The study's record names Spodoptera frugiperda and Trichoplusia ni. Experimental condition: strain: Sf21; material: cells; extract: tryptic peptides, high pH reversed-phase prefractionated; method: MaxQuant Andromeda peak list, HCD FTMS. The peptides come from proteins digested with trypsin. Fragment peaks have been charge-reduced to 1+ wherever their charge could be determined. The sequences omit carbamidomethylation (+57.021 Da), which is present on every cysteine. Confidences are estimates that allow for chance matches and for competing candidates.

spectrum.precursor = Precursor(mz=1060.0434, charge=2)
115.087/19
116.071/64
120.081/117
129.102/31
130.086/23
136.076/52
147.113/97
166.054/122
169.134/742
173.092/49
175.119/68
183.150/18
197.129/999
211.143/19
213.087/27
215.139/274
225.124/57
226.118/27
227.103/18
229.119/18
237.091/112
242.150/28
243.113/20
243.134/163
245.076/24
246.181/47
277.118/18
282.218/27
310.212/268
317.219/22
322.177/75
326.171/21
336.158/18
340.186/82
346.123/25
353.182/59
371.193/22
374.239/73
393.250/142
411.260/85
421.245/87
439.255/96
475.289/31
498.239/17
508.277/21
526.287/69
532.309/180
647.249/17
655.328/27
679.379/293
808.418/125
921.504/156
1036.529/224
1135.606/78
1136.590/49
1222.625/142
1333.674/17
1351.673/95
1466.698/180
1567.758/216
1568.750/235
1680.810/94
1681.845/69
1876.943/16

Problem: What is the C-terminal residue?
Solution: Residue: lysine (K).

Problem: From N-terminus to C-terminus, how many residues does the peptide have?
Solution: 20 amino acid residues.

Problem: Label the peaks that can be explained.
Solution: [(147.113, "y1 +K"), (246.181, "y2 +V"), (317.219, "y3 +A"), (374.239, "y4 +G"), (475.289, "y5 +T"), (532.309, "y6 +G"), (679.379, "y7 +F"), (808.418, "y8 +E"), (921.504, "y9 +L"), (1036.529, "y10 +D"), (1135.606, "y11 +V"), (1222.625, "y12 +S"), (1351.673, "y13 +E"), (1466.698, "y14 +D"), (1567.758, "y15 +T"), (1876.943, "y18 +PVI"), (243.134, "b2 +EI"), (340.186, "b3 +P"), (439.255, "b4 +V"), (129.102, "y1-H2O"), (130.086, "y1-NH3"), (1333.674, "y13-H2O"), (225.124, "b2-H2O"), (322.177, "b3-H2O"), (421.245, "b4-H2O"), (215.139, "a2"), (411.260, "a4"), (169.134, "internal-PV-CO"), (183.150, "internal-IP-CO"), (197.129, "internal-PV"), (211.143, "internal-IP"), (229.119, "internal-DL"), (245.076, "internal-DE"), (277.118, "internal-EF"), (310.212, "internal-IPV"), (346.123, "internal-TDE"), (526.287, "internal-PVITD"), (655.328, "internal-PVITDE"), (120.081, "immonium F"), (1136.590, "y11 isotope"), (1568.750, "y15 isotope")]

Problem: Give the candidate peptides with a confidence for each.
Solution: EIPVITDESVDLEFGTGAVK - high

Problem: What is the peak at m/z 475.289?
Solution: m/z: 475.289 | Ion: y5 | Description: the last 5 residues (TGAVK), charge 1+

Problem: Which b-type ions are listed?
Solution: b2, b3 and b4.